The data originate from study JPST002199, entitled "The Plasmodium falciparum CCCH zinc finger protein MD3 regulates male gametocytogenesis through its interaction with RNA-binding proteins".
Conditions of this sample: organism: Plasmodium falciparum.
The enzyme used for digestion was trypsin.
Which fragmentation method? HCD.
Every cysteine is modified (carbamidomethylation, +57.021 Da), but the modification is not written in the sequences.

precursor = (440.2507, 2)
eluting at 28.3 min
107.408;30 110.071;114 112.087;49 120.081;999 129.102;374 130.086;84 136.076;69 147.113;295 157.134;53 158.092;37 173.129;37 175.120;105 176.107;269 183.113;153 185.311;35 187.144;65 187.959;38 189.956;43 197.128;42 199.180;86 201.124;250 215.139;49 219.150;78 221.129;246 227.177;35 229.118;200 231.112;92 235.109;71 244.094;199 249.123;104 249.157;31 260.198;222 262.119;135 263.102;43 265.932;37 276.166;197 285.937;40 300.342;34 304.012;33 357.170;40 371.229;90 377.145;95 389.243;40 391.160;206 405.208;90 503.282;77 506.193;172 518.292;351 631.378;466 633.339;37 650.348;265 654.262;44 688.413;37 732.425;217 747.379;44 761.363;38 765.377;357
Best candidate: FTILETR (50%); alternatively FTIIETR (50%)
Marked peaks under the best match:
- imm F, 120.081
- y5, 631.378
- y4, 518.292
- a2, 221.129
- y6, 732.425
- y2, 276.166
- y1, 175.120
- b2, 249.123
- b2-H2O, 231.112
- y3, 405.208
- imm R-NH3, 112.087
- y1-NH3, 158.092